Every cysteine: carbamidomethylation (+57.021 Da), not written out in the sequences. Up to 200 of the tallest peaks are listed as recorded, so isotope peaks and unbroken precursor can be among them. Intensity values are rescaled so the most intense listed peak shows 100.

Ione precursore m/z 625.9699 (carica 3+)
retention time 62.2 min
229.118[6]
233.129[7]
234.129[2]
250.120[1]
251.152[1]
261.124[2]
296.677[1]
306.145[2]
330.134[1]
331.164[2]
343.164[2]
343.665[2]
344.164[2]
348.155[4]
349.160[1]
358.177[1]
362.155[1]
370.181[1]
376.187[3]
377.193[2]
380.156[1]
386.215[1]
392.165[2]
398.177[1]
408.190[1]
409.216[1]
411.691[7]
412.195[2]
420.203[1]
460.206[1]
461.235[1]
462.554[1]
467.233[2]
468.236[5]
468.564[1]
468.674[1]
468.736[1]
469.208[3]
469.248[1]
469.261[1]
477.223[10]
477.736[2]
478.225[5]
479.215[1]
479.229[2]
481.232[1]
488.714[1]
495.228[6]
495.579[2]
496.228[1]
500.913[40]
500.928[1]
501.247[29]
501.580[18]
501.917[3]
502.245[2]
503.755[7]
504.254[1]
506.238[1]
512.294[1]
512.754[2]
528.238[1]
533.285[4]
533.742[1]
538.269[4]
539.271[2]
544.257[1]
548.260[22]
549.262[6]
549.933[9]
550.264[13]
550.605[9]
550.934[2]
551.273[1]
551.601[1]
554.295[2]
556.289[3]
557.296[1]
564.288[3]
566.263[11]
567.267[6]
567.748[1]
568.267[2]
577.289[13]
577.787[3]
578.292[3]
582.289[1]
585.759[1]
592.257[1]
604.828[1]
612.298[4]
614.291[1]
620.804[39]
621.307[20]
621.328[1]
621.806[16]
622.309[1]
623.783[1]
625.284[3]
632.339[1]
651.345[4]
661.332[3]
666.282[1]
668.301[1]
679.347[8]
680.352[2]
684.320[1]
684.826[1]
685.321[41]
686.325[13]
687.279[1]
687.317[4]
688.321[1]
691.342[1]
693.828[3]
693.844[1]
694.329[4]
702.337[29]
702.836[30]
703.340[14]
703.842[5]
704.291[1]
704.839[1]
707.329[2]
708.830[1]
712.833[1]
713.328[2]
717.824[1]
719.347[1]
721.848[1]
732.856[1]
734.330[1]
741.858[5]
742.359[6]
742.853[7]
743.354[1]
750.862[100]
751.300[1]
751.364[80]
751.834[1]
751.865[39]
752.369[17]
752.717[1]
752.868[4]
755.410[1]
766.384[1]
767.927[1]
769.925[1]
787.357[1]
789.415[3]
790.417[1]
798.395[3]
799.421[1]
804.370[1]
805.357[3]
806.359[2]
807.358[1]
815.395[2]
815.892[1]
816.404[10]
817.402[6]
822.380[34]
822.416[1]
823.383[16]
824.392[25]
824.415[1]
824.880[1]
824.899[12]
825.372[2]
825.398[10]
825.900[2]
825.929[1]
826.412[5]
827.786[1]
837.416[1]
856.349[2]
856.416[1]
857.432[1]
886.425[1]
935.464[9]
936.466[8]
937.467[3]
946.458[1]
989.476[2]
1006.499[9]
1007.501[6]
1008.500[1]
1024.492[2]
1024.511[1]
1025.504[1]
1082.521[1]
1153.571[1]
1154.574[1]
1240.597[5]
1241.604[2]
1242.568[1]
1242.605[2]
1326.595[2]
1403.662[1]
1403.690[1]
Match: DLFPYSFAIHHAGMNR
Conf.: 0.99
Competing matches: nothing close
Chemical formula: C86H122N24O22S | Precursor mass error: -0.4 ppm | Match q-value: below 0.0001
Explained peaks:
- b2+, 229.118
- internal-PY-CO, 233.129
- internal-IH, 251.152
- internal-PY, 261.124
- internal-SFA, 306.145
- y6++, 343.164
- internal-PYS, 348.155
- internal-PYS iso1, 349.160
- b3-H2O+, 358.177
- b3+, 376.187
- internal-FPY, 408.190
- y7++, 411.691
- y7++ iso1, 412.195
- y3+, 420.203
- y8++, 468.236
- y8++ iso1, 468.736
- internal-YSFA, 469.208
- y4+, 477.223
- y4+ iso1, 478.225
- y4+ iso2, 479.229
- internal-FPYS, 495.228
- internal-FPYS iso1, 496.228
- y13+++, 500.913
- y13+++ iso1, 501.247
- y13+++ iso2, 501.580
- y13+++ iso3, 501.917
- y9++, 503.755
- y9++ iso1, 504.254
- y5+, 548.260
- y5+ iso1, 549.262
- y14+++, 549.933
- y14+++ iso1, 550.264
- internal-PYSFA, 566.263
- internal-PYSFA iso1, 567.267
- internal-PYSFA iso2, 568.267
- y10++, 577.289
- y10++ iso1, 577.787
- y10++ iso2, 578.292
- y11-NH3++, 612.298
- y11++, 620.804
- y11++ iso1, 621.307
- y11++ iso2, 621.806
- y11++ iso3, 622.309
- y6-NH3+, 668.301
- internal-PYSFAI, 679.347
- internal-PYSFAI iso1, 680.352
- y6+, 685.321
- y6+ iso1, 686.325
- b12-H2O++, 691.342
- y12-NH3++, 693.828
- y12-NH3++ iso1, 694.329
- y12++, 702.337
- y12++ iso1, 702.836
- y12++ iso2, 703.340
- y12++ iso3, 703.842
- y13-H2O++, 741.858
- y13-H2O++ iso1, 742.359
- y13++, 750.862
- y13++ iso1, 751.364
- y13++ iso2, 751.865
- y13++ iso3, 752.369
- y7-NH3+, 805.357
- y7-NH3+ iso1, 806.359
- y7-NH3+ iso2, 807.358
- y14-H2O++, 815.395
- y14-H2O++ iso1, 815.892
- y7+, 822.380
- y7+ iso1, 823.383
- y14++, 824.392
- y14++ iso1, 824.899
- y14++ iso2, 825.398
- y14++ iso3, 825.900
- y8+, 935.464
- y8+ iso1, 936.466
- y8+ iso2, 937.467
- y9-NH3+, 989.476
- y9+, 1006.499
- y9+ iso1, 1007.501
- y9+ iso2, 1008.500
- y10+, 1153.571
- y10+ iso1, 1154.574
- y11+, 1240.597
- y11+ iso1, 1241.604
- y11+ iso2, 1242.605
- y12+, 1403.662

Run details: The sample analysed here came from Adineta vaga. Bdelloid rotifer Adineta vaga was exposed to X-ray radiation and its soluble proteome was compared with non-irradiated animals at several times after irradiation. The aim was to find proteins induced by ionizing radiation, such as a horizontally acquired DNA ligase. The sample: material: whole animal soluble protein extract. Digestion of the proteins employed trypsin. Run on timsTOF Pro.